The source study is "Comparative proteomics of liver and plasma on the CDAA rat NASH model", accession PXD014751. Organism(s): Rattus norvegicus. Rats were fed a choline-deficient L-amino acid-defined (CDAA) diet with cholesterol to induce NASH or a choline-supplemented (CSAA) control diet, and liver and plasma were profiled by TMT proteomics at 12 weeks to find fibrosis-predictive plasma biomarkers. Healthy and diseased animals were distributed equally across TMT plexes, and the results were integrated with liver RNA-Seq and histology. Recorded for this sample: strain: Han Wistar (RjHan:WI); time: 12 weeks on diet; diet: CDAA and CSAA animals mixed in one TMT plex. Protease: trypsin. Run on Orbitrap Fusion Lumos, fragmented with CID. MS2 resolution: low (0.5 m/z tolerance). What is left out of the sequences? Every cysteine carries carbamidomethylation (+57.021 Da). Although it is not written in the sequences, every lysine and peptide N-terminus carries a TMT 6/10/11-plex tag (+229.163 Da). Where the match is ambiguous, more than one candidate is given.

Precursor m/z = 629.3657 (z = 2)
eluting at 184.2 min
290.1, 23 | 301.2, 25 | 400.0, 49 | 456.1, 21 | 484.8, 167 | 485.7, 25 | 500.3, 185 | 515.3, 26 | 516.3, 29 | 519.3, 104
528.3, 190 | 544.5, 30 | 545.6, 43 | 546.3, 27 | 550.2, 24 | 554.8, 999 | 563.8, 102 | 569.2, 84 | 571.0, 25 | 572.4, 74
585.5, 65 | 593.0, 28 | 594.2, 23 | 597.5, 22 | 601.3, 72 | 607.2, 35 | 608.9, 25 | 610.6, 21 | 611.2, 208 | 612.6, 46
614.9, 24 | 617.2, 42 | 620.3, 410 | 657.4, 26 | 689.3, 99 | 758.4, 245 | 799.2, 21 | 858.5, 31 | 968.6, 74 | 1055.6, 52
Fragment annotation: [(290.1, "y3"), (301.2, "a1"), (500.3, "y5"), (601.3, "y6"), (620.3, "prec-18^2"), (657.4, "b4"), (758.4, "b5"), (858.5, "y8"), (968.6, "b7"), (1055.6, "b8")]
Top hit: VAEQTPLSAL
Confidence in the match: 99%
Modifications: only the fixed ones; Calculated monoisotopic mass: 1256.7179 Da; Bond coverage: 5 of 9; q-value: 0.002; Protein: Aldehyde dehydrogenase X, mitochondrial (Aldh1b1, Q66HF8); Location: 212-221; Observed mass: 1256.717 Da; Peptide ends: one end was not made by the enzyme